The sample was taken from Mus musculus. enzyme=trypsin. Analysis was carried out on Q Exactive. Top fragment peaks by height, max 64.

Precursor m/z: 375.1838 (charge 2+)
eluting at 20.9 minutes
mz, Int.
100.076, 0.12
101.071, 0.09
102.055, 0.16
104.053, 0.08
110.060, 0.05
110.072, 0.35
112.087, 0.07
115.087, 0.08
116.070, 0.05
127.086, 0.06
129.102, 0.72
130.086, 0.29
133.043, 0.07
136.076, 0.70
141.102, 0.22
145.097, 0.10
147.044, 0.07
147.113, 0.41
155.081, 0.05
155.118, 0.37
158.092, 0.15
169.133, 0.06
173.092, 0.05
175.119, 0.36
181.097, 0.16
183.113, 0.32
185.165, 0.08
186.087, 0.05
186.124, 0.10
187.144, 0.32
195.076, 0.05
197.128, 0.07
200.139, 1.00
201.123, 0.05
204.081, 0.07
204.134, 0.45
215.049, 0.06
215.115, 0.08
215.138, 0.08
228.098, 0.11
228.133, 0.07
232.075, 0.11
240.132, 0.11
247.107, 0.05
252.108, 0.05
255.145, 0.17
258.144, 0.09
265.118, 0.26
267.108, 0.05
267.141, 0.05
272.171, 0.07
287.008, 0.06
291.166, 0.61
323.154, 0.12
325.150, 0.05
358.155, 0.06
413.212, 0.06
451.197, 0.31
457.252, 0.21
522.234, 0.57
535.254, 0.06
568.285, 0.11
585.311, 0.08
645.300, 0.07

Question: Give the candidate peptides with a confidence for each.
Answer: NIAC[Carbamidomethyl]SGK
Conf.: secure, 99%

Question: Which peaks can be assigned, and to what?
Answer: y1 +K at 147.113; y2 +G at 204.134; y3 +S at 291.166; y4 +C[Carbamidomethyl] at 451.197; y5 +A at 522.234; b2 +NI at 228.133; y1-H2O at 129.102; y1-NH3 at 130.086; y2-H2O at 186.124; a2 at 200.139; imm(C(cam)) at 133.043

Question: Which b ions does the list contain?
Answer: b2.

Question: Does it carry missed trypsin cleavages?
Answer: The peptide contains none.